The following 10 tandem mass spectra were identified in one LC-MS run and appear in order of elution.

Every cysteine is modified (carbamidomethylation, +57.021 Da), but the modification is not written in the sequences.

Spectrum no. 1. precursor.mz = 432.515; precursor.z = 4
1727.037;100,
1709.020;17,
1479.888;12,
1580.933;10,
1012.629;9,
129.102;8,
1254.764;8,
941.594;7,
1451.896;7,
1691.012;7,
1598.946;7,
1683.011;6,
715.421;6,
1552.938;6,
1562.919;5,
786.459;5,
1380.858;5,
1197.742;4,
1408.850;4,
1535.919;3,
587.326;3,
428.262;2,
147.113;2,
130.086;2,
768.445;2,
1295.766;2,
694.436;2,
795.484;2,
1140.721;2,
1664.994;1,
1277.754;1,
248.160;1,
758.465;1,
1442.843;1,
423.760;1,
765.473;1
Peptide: RKSTGGKAPRKQLATK, 99%
PTMs: none
Monoisotopic mass: 1726.0326 Da
Share of listed intensity explained: 83%
Residues the ladder does not order: R1-K2, S3-T4, P9-Q12
Fragment matches:
* 129.102 = y(1)-H2O
* 130.086 = y(1)-NH3
* 147.113 = y(1)
* 248.160 = y(2)
* 428.262 = precursor-NH3⁴⁺
* 587.326 = b(6)
* 694.436 = int PRKQLA
* 715.421 = b(7)
* 758.465 = a(8)
* 768.445 = b(8)-H2O
* 786.459 = b(8)
* 941.594 = y(8)
* 1012.629 = y(9)
* 1140.721 = y(10)
* 1197.742 = y(11)
* 1254.764 = y(12)
* 1277.754 = b(12)-H2O
* 1295.766 = b(12)
* 1380.858 = a(13)
* 1408.850 = b(13)
* 1442.843 = y(14)
* 1451.896 = a(14)
* 1479.888 = b(14)
* 1552.938 = y(15)-H2O
* 1562.919 = b(15)-H2O
* 1580.933 = b(15)
* 1727.037 = precursor

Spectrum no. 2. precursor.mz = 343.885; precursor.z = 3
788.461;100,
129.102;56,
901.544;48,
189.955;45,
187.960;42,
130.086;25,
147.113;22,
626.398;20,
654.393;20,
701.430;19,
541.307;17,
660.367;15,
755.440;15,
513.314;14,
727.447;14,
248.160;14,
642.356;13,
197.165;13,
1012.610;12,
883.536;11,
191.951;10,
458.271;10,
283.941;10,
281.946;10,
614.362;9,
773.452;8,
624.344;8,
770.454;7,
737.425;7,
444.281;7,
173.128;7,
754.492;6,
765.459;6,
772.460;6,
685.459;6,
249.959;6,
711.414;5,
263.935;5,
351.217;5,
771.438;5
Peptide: KLSTRPVTK, 99%
PTMs: none
Monoisotopic mass: 1028.6342 Da
Share of listed intensity explained: 49%
Taxon: Homo sapiens
Residues the ladder does not order: T4-R5, P6-V7
Fragment matches:
* 129.102 = y(1)-H2O
* 130.086 = y(1)-NH3
* 147.113 = y(1)
* 248.160 = y(2)
* 351.217 = y(6)²⁺
* 444.281 = y(4)
* 458.271 = int LSTR
* 701.430 = y(6)
* 765.459 = b(7)-NH3
* 770.454 = y(7)-H2O
* 771.438 = y(7)-NH3
* 788.461 = y(7)
* 883.536 = b(8)
* 901.544 = y(8)

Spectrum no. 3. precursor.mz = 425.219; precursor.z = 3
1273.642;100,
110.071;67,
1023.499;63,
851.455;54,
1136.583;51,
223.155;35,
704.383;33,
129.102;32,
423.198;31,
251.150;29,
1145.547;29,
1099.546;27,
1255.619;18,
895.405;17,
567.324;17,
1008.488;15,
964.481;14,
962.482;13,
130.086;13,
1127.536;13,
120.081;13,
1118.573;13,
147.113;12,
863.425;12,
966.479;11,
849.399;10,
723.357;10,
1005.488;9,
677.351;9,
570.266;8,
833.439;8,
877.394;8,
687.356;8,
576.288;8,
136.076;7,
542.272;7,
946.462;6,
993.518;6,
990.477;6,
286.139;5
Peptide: HLGDFHRTYK, 99%
PTMs: none
Monoisotopic mass: 1272.6364 Da
Share of listed intensity explained: 83%
Taxon: Homo sapiens
Residues the ladder does not order: none
Fragment matches:
* 110.071 = immonium H
* 120.081 = immonium F
* 129.102 = y(1)-H2O
* 130.086 = y(1)-NH3
* 136.076 = immonium Y
* 147.113 = y(1)
* 223.155 = a(2)
* 251.150 = b(2)
* 286.139 = int LGD
* 423.198 = b(4)
* 542.272 = a(5)
* 567.324 = y(4)
* 570.266 = b(5)
* 687.356 = y(5)-NH3
* 704.383 = y(5)
* 833.439 = y(6)-H2O
* 851.455 = y(6)
* 863.425 = b(7)
* 946.462 = b(8)-H2O
* 964.481 = b(8)
* 966.479 = y(7)
* 1005.488 = y(8)-H2O
* 1023.499 = y(8)
* 1099.546 = a(9)
* 1118.573 = y(9)-H2O
* 1127.536 = b(9)
* 1136.583 = y(9)
* 1273.642 = precursor

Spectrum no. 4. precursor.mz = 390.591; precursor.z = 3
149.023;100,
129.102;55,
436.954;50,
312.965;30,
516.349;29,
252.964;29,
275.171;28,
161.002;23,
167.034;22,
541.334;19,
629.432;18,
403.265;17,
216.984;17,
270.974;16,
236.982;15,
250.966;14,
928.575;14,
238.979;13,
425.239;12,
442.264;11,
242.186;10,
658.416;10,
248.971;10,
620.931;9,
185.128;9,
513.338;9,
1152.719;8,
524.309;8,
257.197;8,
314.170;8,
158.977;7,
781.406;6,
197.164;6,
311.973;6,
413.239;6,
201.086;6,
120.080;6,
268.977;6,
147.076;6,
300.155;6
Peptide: KLAEVILKKQ, 99%
PTMs: none
Monoisotopic mass: 1168.7543 Da
Share of listed intensity explained: 29%
Taxon: Homo sapiens
Residues the ladder does not order: K1-L2, A3-E4
Fragment matches:
* 147.076 = y(1)
* 242.186 = b(2)
* 275.171 = y(2)
* 300.155 = int AEV
* 314.170 = int LAE
* 403.265 = y(3)
* 413.239 = int LAEV
* 425.239 = b(4)-NH3
* 442.264 = b(4)
* 513.338 = a(5)
* 516.349 = y(4)
* 524.309 = b(5)-NH3
* 541.334 = b(5)
* 629.432 = y(5)
* 928.575 = y(8)

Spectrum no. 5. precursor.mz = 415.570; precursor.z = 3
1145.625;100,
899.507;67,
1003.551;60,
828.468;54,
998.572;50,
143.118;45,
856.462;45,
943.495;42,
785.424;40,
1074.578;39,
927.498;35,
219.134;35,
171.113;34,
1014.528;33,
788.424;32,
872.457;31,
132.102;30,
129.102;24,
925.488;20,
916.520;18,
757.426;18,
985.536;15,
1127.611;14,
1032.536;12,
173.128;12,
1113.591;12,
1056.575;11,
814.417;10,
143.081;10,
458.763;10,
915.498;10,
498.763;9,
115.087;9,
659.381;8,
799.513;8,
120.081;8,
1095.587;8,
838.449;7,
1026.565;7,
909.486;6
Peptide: VAASKERNGLSL, 99%
PTMs: none
Monoisotopic mass: 1243.6884 Da
Share of listed intensity explained: 63%
Taxon: Homo sapiens
Residues the ladder does not order: R7-N8, G9-L10
Fragment matches:
* 115.087 = int AA-CO
* 132.102 = y(1)
* 143.081 = int AA
* 143.118 = a(2)
* 171.113 = b(2)
* 219.134 = y(2)
* 458.763 = y(8)²⁺
* 659.381 = y(6)
* 788.424 = y(7)
* 828.468 = a(8)
* 838.449 = b(8)-H2O
* 856.462 = b(8)
* 916.520 = y(8)
* 985.536 = y(9)-H2O
* 998.572 = a(10)
* 1003.551 = y(9)
* 1026.565 = b(10)
* 1056.575 = y(10)-H2O
* 1074.578 = y(10)
* 1095.587 = b(11)-H2O
* 1113.591 = b(11)
* 1127.611 = y(11)-H2O
* 1145.625 = y(11)

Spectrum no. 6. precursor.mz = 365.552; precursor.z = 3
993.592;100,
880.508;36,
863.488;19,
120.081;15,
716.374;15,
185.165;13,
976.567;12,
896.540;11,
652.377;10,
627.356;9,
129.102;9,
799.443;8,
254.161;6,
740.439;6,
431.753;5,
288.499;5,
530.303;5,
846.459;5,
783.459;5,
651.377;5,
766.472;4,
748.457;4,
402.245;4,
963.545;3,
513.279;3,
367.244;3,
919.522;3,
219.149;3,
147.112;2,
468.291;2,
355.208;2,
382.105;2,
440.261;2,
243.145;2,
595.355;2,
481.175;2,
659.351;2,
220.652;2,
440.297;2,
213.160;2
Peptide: TPRLPQRNL, 99%
PTMs: none
Monoisotopic mass: 1093.6356 Da
Share of listed intensity explained: 50%
Taxon: Homo sapiens
Residues the ladder does not order: R7-N8
Fragment matches:
* 254.161 = int PR
* 355.208 = b(3)
* 367.244 = int PRL
* 402.245 = y(3)
* 440.261 = y(7)-NH3²⁺
* 440.297 = a(4)
* 468.291 = b(4)
* 513.279 = y(4)-NH3
* 530.303 = y(4)
* 627.356 = y(5)
* 740.439 = y(6)
* 748.457 = int PRLPQR
* 896.540 = y(7)
* 963.545 = b(8)
* 976.567 = y(8)-NH3
* 993.592 = y(8)

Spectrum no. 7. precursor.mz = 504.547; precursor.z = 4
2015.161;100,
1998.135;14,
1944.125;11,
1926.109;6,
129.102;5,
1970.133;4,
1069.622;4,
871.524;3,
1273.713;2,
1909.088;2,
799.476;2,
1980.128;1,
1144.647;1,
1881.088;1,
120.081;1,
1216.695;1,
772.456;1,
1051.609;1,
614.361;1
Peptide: RRFVNVVPTFGKKKGPNA, 90%
PTMs: none
Monoisotopic mass: 2014.1588 Da
Share of listed intensity explained: 77%
Taxon: Homo sapiens
Residues the ladder does not order: R1-V6, P8-T9, K13-N17
Fragment matches:
* 120.081 = immonium F
* 614.361 = y(6)
* 772.456 = b(6)
* 799.476 = y(8)
* 871.524 = b(7)
* 1051.609 = b(9)-H2O
* 1069.622 = b(9)
* 1144.647 = y(11)
* 1216.695 = b(10)
* 1273.713 = b(11)
* 1909.088 = b(17)-NH3
* 1926.109 = b(17)
* 2015.161 = precursor

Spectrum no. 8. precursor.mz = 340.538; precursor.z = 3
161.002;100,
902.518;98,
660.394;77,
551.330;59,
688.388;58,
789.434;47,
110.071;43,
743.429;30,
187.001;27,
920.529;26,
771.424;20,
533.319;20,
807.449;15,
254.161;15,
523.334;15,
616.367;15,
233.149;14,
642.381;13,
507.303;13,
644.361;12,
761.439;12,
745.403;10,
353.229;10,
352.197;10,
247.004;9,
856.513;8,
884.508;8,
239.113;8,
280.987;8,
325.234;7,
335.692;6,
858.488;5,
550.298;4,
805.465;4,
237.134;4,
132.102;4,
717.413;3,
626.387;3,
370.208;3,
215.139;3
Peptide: VPRVPTHTL, 99%
PTMs: none
Monoisotopic mass: 1018.5924 Da
Share of listed intensity explained: 41%
Taxon: Homo sapiens
Residues the ladder does not order: P2-R3, V4-T6
Fragment matches:
* 110.071 = immonium H
* 132.102 = y(1)
* 215.139 = y(2)-H2O
* 233.149 = y(2)
* 325.234 = a(3)
* 352.197 = y(3)-H2O
* 353.229 = b(3)
* 370.208 = y(3)
* 550.298 = y(5)-H2O
* 551.330 = int PRVPT
* 688.388 = int PRVPTH
* 805.465 = y(7)-H2O
* 902.518 = y(8)-H2O
* 920.529 = y(8)

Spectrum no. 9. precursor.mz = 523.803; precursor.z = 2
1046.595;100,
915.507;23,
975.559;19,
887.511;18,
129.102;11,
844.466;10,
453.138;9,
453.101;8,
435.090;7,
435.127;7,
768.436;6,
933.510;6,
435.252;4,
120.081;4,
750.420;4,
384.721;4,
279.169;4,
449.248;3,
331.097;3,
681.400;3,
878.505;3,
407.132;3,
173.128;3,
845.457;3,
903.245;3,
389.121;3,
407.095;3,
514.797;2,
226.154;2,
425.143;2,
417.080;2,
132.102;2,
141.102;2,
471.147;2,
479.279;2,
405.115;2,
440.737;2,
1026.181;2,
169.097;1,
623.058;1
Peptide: APKRDLSFL, 99%
PTMs: none
Monoisotopic mass: 1045.5920 Da
Share of listed intensity explained: 68%
Taxon: Homo sapiens
Residues the ladder does not order: R4-D5
Fragment matches:
* 120.081 = immonium F
* 132.102 = y(1)
* 141.102 = a(2)
* 169.097 = b(2)
* 279.169 = y(2)
* 384.721 = b(7)²⁺
* 449.248 = b(8)-H2O²⁺
* 479.279 = y(4)
* 514.797 = precursor-H2O²⁺
* 681.400 = b(6)
* 750.420 = y(6)
* 768.436 = b(7)
* 878.505 = y(7)
* 887.511 = a(8)
* 915.507 = b(8)
* 975.559 = y(8)
* 1046.595 = precursor

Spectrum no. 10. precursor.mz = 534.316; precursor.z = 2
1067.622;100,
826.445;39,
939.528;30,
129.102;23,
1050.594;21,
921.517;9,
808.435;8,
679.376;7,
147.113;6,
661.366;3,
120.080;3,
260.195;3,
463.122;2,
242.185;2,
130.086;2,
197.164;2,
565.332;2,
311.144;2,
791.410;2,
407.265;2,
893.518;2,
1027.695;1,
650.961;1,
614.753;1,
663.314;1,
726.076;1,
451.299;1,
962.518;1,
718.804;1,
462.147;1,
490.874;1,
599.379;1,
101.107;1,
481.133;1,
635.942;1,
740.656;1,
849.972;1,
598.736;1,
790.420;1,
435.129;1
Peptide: KLFNGTFLK, 99%
PTMs: none
Monoisotopic mass: 1066.6175 Da
Share of listed intensity explained: 84%
Taxon: Homo sapiens
Residues the ladder does not order: G5-T6
Fragment matches:
* 101.107 = a(1)
* 120.080 = immonium F
* 129.102 = y(1)-H2O
* 130.086 = y(1)-NH3
* 147.113 = y(1)
* 242.185 = b(2)
* 260.195 = y(2)
* 407.265 = y(3)
* 565.332 = y(5)
* 661.366 = b(6)
* 679.376 = y(6)
* 790.420 = b(7)-H2O
* 791.410 = b(7)-NH3
* 808.435 = b(7)
* 826.445 = y(7)
* 893.518 = a(8)
* 921.517 = b(8)
* 939.528 = y(8)
* 1067.622 = precursor

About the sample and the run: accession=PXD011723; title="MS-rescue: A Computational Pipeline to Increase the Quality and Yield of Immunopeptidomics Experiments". Taxon: Homo sapiens. Detergent lysis, W6/32 anti-HLA class I immunoprecipitation, acid elution, reversed-phase prefractionation pooled into two fractions (odd/even), nano-UPLC-MS/MS on Orbitrap Fusion Lumos, unspecific cleavage, label-free. Sample details: strain: Jurkat; material: cells; health: T-cell acute lymphoblastic leukemia; treatment: lysis with sodium deoxycholate; dose: 0.25% (w/v); extract: HLA class I immunoprecipitation (W6/32); fraction: pooled even fractions. Proteolytic digestion was not part of the sample preparation. The spectra were recorded on Orbitrap Fusion Lumos.